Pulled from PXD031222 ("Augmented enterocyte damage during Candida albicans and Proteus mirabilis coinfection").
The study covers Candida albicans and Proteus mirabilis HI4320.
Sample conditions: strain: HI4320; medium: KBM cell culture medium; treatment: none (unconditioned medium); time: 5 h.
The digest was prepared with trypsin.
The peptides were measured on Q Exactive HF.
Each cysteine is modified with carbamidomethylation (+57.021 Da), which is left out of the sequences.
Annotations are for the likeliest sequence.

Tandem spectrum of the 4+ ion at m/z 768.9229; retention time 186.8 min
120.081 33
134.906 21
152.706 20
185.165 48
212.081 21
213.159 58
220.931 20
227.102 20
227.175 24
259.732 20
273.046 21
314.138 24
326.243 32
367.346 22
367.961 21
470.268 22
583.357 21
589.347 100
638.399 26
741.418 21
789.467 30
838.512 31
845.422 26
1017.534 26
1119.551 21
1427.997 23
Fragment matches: 638.399 = y6, 838.512 = y8 +SL, 470.268 = b4, 583.357 = b5 +I, 741.418 = b7 +TG
Leading candidate: RIEAITGATAIESVHEQSDLISLVAHALK, probability 60%